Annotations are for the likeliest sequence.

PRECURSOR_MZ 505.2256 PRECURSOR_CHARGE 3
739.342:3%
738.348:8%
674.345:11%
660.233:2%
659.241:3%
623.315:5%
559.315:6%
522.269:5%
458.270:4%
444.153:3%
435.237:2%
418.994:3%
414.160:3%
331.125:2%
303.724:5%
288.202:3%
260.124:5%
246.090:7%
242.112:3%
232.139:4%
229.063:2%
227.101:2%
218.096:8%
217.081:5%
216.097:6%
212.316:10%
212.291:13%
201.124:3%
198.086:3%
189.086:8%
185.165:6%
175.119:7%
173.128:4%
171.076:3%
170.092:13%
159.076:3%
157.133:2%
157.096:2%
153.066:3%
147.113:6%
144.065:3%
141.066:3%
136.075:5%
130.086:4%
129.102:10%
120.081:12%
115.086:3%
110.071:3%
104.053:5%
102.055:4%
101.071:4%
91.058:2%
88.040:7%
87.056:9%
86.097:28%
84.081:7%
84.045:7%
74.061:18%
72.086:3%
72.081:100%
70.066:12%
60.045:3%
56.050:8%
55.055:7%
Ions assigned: 60.05 -> immonium S | 72.08 -> immonium V | 74.06 -> immonium T | 84.05 -> immonium E-H2O | 86.10 -> immonium L/I | 87.06 -> a1+ | 88.04 -> immonium D | 102.06 -> immonium E | 104.05 -> immonium M | 171.08 -> int TS-H2O | 173.13 -> int TV-CO | 175.12 -> y1+ | 189.09 -> int TS | 198.09 -> int NT-H2O | 201.12 -> int TV | 216.10 -> int NT | 217.08 -> int SE | 218.10 -> a2+ | 229.06 -> b2-NH3+ | 246.09 -> b2+ | 288.20 -> y2+ | 331.13 -> int SEN | 435.24 -> y3+ | 444.15 -> b4-H2O+ | 458.27 -> y4-CH4SO+ | 522.27 -> y4+ | 559.32 -> y5-CH4SO+ | 623.32 -> y5+ | 659.24 -> b6-H2O+ | 660.23 -> b6-NH3+ | 674.35 -> y6-CH4SO+ | 738.35 -> y6+
Peptide: NMSENTVDTSM[Oxidation]LR - 0.99
Precursor mass error: +0.1 ppm; Matched intensity: 63%; Backbone bonds with an ion: 7 of 12; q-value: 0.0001; Precursor neutral mass: 1512.655 Da; Order not fixed by the main ion series: N1-M2, S3-V7

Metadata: The sample comes from Fructobacillus tropaeoli. The sample: strain: CRL 2034; material: cell-free extract; medium: MRSf; time: 24 h growth; extract: size-exclusion chromatography selenium peak fraction, trypsin digest. Protease for the digest: trypsin. Fragmentation by HCD; spectra measured on Q Exactive HF.